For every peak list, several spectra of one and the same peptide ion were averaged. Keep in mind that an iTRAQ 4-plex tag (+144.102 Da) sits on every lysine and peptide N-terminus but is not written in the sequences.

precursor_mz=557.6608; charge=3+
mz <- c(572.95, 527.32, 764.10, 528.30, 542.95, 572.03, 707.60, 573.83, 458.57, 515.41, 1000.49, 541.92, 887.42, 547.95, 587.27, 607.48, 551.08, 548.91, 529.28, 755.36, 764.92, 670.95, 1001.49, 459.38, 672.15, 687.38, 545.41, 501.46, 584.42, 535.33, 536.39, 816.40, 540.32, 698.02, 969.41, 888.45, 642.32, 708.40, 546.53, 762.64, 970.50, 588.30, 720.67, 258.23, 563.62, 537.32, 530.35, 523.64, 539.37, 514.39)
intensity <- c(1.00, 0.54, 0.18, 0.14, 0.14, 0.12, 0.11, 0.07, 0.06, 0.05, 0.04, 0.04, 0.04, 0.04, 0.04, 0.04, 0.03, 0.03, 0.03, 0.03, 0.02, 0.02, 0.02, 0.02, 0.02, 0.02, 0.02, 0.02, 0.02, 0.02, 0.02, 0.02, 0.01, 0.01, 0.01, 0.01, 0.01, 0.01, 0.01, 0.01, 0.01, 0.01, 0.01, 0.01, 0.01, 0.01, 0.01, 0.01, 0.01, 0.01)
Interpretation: LAEEGKLDPVVGR (99%)
Intensity explained: 65% | Backbone bonds with an ion: 7 of 12 | Order not fixed by the main ion series: A2-E3, G5-K6, P9-V10, V11-R13
Peak identities: 572.95 is b8^2; 527.32 is y5; 528.30 is y5 13C; 542.95 is y9^2; 707.60 is y12^2; 515.41 is b7^2; 587.27 is b4; 607.48 is y10^2; 755.36 is y7; 670.95 is b10^2; 588.30 is b4 13C

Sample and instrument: Species: Arabidopsis thaliana. Acquired with CID fragmentation. Expect fragment mass errors of up to 0.5 m/z.